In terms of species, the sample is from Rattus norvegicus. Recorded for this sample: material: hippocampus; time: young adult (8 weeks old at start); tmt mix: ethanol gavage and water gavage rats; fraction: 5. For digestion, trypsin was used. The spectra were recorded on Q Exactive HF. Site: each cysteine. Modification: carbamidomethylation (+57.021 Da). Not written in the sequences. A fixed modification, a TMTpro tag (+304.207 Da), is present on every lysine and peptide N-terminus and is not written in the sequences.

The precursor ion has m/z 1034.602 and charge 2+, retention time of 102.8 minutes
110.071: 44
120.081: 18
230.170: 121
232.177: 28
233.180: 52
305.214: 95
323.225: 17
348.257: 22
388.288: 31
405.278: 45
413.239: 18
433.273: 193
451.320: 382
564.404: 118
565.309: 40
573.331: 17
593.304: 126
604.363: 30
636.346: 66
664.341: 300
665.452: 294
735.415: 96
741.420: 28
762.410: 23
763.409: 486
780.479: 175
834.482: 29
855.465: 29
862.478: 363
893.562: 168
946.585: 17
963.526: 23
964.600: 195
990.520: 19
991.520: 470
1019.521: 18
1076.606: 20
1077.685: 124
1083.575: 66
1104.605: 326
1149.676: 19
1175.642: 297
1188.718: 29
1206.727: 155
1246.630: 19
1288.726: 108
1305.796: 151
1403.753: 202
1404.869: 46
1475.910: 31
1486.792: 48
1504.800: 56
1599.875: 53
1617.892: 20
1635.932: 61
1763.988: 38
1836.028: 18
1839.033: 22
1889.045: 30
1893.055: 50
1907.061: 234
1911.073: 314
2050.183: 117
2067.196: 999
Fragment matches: y(1) at 451.32; y(2) at 564.40; y(3) at 665.45; y(4) at 780.48; y(5) at 893.56; y(6) at 964.60; y(7) at 1077.69; y(8) at 1206.73; y(9) at 1305.80; y(10) at 1404.87; y(11) at 1475.91; y(12) at 1635.93; b(1) at 433.27; b(2) at 593.30; b(3) at 664.34; b(4) at 763.41; b(5) at 862.48; b(6) at 991.52; b(7) at 1104.61; b(8) at 1175.64; b(9) at 1288.73; b(10) at 1403.75; b(11) at 1504.80; b(12) at 1617.89; y(6)-H2O at 946.59; y(8)-H2O at 1188.72; b(11)-H2O at 1486.79; b(12)-H2O at 1599.88; a(1) at 405.28; a(2) at 565.31; a(3) at 636.35; a(4) at 735.42; a(5) at 834.48; a(6) at 963.53; a(7) at 1076.61; internal VELA at 413.24; cleaved tag at 305.21
Ranked matches:
- QCAVVELALDTIK: secure
Formula: C79[13C]14H160N18[15N]4O27S
Intensity explained: 69%
Bond coverage: 12 of 12
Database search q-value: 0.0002
Protein match: Protein unc-13 homolog A (Unc13a, Q62768)
Protein positions: 1471-1483
Protein's organism: Rattus norvegicus
Observed mass: 2067.189 Da